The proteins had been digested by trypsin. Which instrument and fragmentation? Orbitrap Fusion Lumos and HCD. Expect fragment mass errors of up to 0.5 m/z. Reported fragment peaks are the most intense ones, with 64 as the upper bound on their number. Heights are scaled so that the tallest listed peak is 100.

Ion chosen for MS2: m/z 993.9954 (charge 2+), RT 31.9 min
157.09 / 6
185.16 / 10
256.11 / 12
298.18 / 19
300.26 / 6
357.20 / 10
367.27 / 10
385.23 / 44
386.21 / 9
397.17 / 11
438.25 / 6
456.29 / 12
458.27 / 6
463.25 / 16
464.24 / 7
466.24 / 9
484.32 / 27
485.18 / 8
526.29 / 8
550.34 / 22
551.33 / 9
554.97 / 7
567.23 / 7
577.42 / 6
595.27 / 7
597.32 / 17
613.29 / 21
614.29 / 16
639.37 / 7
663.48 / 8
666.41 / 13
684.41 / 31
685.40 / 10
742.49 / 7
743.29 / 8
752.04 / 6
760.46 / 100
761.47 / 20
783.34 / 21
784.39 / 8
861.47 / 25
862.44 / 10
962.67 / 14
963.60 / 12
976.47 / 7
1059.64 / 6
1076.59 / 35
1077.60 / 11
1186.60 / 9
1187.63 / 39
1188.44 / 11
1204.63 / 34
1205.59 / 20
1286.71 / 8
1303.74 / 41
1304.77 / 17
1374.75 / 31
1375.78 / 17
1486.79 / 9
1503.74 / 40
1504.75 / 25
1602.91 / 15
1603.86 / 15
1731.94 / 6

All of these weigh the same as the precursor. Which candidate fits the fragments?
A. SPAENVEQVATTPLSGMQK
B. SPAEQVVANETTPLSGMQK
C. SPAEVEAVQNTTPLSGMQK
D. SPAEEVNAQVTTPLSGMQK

C, that is, SPAEVEAVQNTTPLSGMQK. b and y ions matched in the spectrum: 12 for A, 13 for B, 21 for C and 14 for D.

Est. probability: 99%
Ions assigned: 463.25 y4+, 550.34 y5+, 663.48 y6+, 760.46 y7+, 861.47 y8+, 962.67 y9+, 1076.59 y10+, 1204.63 y11+, 1303.74 y12+, 1374.75 y13+, 1503.74 y14+, 1602.91 y15+, 1731.94 y16+, 185.16 b2+, 256.11 b3+, 385.23 b4+, 484.32 b5+, 613.29 b6+, 684.41 b7+, 783.34 b8+, 742.49 y7-H2O+, 1059.64 y10-NH3+, 1186.60 y11-H2O+, 1187.63 y11-NH3+, 1286.71 y12-NH3+, 1486.79 y14-NH3+, 367.27 b4-H2O+, 466.24 b5-H2O+, 595.27 b6-H2O+, 666.41 b7-H2O+, 157.09 a2+, 357.20 a4+, 456.29 a5+, 386.21 b4+ isotope, 464.24 y4+ isotope, 485.18 b5+ isotope, 551.33 y5+ isotope, 685.40 b7+ isotope, 761.47 y7+ isotope, 784.39 b8+ isotope, 862.44 y8+ isotope, 1077.60 y10+ isotope, 1188.44 y11-NH3+ isotope, 1205.59 y11+ isotope, 1304.77 y12+ isotope, 1375.78 y13+ isotope, 1504.75 y14+ isotope, 1603.86 y15+ isotope